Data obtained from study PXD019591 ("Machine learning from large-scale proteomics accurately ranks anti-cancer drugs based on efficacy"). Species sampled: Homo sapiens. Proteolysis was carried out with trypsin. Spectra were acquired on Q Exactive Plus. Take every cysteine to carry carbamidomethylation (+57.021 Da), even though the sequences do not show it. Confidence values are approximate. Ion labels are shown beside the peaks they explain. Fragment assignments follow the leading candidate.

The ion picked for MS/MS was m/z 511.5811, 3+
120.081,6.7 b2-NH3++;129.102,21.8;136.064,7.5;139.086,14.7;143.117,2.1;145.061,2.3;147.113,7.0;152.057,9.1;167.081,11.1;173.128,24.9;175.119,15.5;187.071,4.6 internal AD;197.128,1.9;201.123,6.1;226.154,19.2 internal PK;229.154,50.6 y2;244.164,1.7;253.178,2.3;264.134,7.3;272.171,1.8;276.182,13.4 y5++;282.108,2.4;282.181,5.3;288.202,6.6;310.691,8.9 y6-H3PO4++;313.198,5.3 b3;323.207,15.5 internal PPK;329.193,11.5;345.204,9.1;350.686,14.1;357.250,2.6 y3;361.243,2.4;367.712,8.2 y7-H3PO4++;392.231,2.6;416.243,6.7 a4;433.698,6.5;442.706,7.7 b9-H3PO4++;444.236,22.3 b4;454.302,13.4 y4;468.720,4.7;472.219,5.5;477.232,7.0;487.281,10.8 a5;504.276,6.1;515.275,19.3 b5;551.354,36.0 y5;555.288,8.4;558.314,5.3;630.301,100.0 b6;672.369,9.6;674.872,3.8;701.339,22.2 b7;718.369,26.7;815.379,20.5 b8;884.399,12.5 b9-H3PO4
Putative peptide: RVGMADANS[Phospho]PPKPL - high
Formula: C62H106N19O22PS | Theoretical neutral mass: 1531.7218 Da | Precursor mass error: -0.2 ppm | Intensity explained: 60% | Cleavages seen: 10 of 13 | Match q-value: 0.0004 | Protein: DNA (cytosine-5)-methyltransferase 1 (DNMT1, P26358) | Protein's organism: Homo sapiens | Measured neutral mass: 1531.721 Da | Cleavage: one end was not made by the enzyme | Residues whose order the peaks leave open: R1-G3, P13-L14